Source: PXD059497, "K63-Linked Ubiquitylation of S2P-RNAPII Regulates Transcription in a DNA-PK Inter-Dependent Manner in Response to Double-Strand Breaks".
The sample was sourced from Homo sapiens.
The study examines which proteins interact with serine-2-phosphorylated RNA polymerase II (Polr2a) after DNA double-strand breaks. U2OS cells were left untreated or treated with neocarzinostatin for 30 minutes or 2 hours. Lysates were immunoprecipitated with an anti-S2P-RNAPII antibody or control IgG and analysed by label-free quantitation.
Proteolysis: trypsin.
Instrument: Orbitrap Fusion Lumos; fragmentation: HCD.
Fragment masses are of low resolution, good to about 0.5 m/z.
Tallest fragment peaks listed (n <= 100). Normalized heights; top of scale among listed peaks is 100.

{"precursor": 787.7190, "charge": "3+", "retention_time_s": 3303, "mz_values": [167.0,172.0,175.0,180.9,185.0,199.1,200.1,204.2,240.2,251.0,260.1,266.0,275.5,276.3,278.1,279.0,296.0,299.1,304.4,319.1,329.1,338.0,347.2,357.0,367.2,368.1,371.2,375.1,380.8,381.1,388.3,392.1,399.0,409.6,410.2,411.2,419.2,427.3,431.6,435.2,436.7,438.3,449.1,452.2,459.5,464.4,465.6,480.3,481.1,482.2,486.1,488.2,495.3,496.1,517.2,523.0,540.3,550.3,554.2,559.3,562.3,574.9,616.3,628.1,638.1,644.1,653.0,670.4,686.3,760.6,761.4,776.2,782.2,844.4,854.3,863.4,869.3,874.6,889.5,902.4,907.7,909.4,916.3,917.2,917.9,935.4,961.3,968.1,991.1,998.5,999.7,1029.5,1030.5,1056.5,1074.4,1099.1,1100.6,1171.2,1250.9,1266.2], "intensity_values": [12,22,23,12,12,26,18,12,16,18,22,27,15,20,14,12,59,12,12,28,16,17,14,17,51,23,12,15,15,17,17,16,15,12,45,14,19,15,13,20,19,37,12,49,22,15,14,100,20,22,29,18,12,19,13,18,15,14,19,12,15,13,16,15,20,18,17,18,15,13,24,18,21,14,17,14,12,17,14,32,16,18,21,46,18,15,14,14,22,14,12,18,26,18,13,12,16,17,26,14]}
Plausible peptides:
* TGHAIPPSQLDSQIDDFTGFSK [99%]
Modifications: none; Theoretical neutral mass: 2360.1285 Da; Mass error: +2.8 ppm; Intensity explained: 24%; Observed mass: 2360.135 Da; Cleavage: one end was not made by the enzyme
Marked peaks: 278.1 (b3-H2O), 296.0 (b3), 367.2 (b4), 438.3 (y4), 452.2 (a5), 480.3 (b5), 481.1 (b5 iso1), 559.3 (b11²⁺ or b6-H2O), 686.3 (y6), 761.4 (b8), 844.4 (y15²⁺), 889.5 (b9), 916.3 (y8), 991.1 (b19²⁺), 1029.5 (y9)